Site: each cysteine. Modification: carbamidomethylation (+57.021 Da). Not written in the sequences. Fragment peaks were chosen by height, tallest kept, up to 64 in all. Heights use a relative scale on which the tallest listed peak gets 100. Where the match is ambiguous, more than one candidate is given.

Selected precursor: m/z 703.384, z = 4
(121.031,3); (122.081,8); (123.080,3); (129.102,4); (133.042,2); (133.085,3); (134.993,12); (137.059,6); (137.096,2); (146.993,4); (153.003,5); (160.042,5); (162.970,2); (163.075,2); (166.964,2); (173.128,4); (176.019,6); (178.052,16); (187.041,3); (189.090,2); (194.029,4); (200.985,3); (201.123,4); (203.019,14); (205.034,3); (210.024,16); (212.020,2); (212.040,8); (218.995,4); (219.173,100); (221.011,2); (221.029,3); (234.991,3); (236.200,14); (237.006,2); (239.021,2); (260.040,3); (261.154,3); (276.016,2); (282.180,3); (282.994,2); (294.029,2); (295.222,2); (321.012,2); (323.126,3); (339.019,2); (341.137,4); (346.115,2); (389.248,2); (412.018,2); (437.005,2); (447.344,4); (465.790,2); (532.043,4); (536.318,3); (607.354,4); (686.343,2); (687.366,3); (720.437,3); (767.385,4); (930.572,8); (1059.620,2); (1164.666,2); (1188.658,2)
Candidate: VTVLKYFLEALCGQEEPLLAFKGGK
How sure: fairly confident, 90%
Mods: only the fixed ones | Monoisotopic mass: 2809.5088 Da | Intensity explained: 15% | Cleavages seen: 12 of 24 | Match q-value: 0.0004 | Protein match: Telomerase-binding protein EST1A (Smg6, P61406) | Residues the ladder does not order: V1-T2, V3-A10, G13-Q14, P17-L18, G23-K25
Assignments: 930.572 [y9], 767.385 [y14^2], 129.102 [y1-H2O], 607.354 [y6], 173.128 [a2], 201.123 [b2], 687.366 [y13^2], 261.154 [y3], 282.180 [b3-H2O], 720.437 [y7], 536.318 [y5], 465.790 [y9^2], 389.248 [y4], 133.042 [Imm-C(cam)], 1188.658 [y11], 1059.620 [y10], 1164.666 [b10]

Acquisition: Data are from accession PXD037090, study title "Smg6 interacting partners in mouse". Source organism: Mus musculus. Sample conditions: material: testis lysate; treatment: immunoprecipitation with anti-SMG6. The proteins had been digested by trypsin. Data were collected with HCD fragmentation on LTQ Orbitrap Elite.